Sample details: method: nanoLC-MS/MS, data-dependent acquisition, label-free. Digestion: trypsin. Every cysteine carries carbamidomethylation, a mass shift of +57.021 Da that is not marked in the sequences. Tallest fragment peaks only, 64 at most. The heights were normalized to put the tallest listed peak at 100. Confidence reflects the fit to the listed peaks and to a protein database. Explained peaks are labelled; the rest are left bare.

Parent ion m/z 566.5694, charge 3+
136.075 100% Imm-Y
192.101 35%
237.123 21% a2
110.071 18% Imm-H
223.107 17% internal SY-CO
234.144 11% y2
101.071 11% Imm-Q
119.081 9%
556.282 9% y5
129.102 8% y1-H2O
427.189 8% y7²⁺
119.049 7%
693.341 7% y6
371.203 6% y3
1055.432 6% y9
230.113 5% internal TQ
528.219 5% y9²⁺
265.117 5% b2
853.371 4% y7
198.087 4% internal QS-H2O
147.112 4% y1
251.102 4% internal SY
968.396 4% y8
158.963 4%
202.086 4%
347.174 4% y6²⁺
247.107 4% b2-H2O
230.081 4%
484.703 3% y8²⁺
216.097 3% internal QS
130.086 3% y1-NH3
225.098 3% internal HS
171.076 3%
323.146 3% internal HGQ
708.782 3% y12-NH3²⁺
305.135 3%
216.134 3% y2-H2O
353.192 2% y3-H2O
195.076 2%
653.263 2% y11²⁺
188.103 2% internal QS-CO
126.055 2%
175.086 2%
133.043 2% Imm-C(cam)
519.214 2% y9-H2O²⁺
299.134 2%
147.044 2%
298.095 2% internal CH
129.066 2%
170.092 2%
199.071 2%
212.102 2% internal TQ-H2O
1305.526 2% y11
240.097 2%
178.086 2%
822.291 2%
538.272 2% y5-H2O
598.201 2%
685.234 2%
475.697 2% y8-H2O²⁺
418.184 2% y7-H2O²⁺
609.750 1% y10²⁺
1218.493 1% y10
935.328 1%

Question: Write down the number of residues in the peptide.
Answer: A total of 14 residues.

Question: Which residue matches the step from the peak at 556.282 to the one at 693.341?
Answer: For a gap of 137.059, the match is histidine (H), with residue mass 137.059.

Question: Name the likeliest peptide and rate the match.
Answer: YTQSYSN[Deamidated]CHGQHSK
Confidence: very high, 99%
Could also be: nothing close

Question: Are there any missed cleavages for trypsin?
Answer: No missed cleavages.

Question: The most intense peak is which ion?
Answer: m/z 136.075: Imm-Y, the immonium ion of tyrosine.